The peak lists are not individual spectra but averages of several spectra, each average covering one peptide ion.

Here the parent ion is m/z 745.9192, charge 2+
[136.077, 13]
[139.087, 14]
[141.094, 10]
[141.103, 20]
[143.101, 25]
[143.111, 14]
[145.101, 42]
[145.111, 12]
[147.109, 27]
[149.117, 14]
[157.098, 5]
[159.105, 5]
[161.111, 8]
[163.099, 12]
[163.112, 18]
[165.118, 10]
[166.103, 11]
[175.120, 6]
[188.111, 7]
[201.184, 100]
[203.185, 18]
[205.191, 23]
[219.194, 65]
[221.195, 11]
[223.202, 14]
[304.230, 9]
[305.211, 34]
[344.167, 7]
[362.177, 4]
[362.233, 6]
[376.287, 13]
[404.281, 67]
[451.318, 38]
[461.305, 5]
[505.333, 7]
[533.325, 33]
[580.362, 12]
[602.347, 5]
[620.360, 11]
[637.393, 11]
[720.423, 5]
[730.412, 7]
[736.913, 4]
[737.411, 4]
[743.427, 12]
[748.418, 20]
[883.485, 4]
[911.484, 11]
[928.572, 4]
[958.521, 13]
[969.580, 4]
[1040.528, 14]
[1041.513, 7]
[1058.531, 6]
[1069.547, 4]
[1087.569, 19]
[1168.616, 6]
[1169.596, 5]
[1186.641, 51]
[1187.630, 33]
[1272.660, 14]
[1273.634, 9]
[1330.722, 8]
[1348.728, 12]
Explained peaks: 136.077: Imm-Y, 305.211: tag ion, 376.287: a1, 404.281: b1, 451.318: y1, 505.333: a2, 533.325: b2, 580.362: y2, 602.347: b3-H2O, 620.360: b3, 720.423: a4, 730.412: b4-H2O, 736.913: precursor-H2O²⁺, 737.411: precursor-NH3²⁺, 743.427: y3, 748.418: b4, 883.485: a5, 911.484: b5, 958.521: y5, 1040.528: b6, 1069.547: y6-H2O, 1087.569: y6
Proposed peptides: {"[iTRAQ8plex]-VESQYEK[iTRAQ8plex]": "99%"}
Modifications: an iTRAQ 8-plex tag on the N-terminus and an iTRAQ 8-plex tag on K7; Chemical formula: C52[13C]14H107N15[15N]2O21; Calculated mass: 1489.8238 Da; Bond coverage: 6 of 6; Source protein: Uncharacterized protein YahO (yahO, P75694); Location: 33-39; Protein's organism: Escherichia coli; Residues whose order the peaks leave open: none

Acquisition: The sample was obtained from Escherichia coli. Fragmentation type: HCD.